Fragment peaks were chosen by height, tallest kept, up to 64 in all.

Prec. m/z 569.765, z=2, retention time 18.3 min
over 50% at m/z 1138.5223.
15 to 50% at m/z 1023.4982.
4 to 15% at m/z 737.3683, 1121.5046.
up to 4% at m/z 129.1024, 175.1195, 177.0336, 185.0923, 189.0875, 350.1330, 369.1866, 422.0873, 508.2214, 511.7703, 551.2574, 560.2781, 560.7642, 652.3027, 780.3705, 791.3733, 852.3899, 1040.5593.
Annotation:
175.1195	y1 +R
652.3027	y5
1023.4982	y8 +SQR
791.3733	y6-NH3
560.7642	precursor-H2O^2
1138.5223	precursor
First choice: DSQREFNSR - 0.90
Modifications: none; Calculated mass: 1137.5163 Da; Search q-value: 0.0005; Protein match: Protein CBFA2T2 (CBFA2T2, O43439); Protein positions: 419-427; Neutral mass: 1137.515 Da

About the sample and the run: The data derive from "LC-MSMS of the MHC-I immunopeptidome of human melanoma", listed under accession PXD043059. Origin (species): Homo sapiens. Conditions of this sample: extract: MHC class I immunoprecipitated peptides. Enzyme: none (no digestion step). Mass spectrometer: orbitrap.